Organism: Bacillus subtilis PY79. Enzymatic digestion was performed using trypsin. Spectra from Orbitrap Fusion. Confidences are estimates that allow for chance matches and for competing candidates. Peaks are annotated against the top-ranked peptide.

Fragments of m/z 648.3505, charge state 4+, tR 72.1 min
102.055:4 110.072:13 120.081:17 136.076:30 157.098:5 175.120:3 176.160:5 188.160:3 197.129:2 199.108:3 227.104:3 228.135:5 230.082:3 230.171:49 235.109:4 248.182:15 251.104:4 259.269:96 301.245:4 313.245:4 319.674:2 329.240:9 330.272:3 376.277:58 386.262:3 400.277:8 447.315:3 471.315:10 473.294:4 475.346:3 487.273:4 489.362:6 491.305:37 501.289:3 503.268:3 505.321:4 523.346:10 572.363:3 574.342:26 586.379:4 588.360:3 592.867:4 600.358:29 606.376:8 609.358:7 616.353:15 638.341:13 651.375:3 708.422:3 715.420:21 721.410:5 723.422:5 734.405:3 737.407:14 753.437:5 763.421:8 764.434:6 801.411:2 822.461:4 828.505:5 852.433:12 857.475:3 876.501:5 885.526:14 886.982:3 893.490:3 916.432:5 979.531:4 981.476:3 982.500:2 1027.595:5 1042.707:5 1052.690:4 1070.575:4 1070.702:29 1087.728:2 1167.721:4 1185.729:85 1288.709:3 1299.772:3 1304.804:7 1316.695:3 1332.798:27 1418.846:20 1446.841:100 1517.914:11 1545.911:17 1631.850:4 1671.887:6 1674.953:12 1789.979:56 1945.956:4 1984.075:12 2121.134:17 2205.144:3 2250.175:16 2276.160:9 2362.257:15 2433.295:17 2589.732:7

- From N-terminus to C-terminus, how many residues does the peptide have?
  It contains 16 residues.

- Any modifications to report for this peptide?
  Yes, it bears a TMT 6/10/11-plex tag on the N-terminus, a TMT 6/10/11-plex tag on K6, oxidation on M14 and a TMT 6/10/11-plex tag on K16.

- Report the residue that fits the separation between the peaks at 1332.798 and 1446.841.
  The residue matching the gap of 114.043 is asparagine (N), residue mass 114.043.

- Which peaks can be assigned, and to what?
  y1 at 376.277, y2 at 491.305, y3 at 638.341, y3++ at 319.674, y4 at 801.411, y5 at 916.432, b1 at 329.240, b2 at 400.277, b3 at 471.315, b4 at 600.358, b6 at 1070.702, b7 at 1185.729, b8 at 1332.798, b9 at 1446.841, b10 at 1545.911, b11 at 1674.953, b12 at 1789.979, y2-H2O at 473.294, y3-CH4SO at 574.342, y4-CH4SO at 737.407, y5-CH4SO at 852.433, y6-CH4SO at 981.476, b6-H2O at 1052.690, b7-H2O at 1167.721, b12-NH3++ at 886.982, a1 at 301.245, a4 at 572.363, a6 at 1042.707, a8 at 1304.804, a9 at 1418.846, a10 at 1517.914, int(LK[+229.1629]D) at 586.379, int(ELK[+229.1629]D) at 715.420, int(K[+229.1629]DFN) at 734.405, immonium E at 102.055, immonium F at 120.081, immonium Y at 136.076, cleaved tag at 230.171

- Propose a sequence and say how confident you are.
  [+229.1629]-VAAELK[+229.1629]DFNVEDYM[+15.9949]DK[+229.1629]
ID confidence: 0.99
Alternatives: -

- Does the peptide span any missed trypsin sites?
  1 skipped, after K6.

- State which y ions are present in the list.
  y1, y2, y3, y4 and y5.

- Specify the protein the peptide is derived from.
  3-oxoacyl-[acyl-carrier-protein] synthase 2 (fabF, O34340), residues 50 to 65.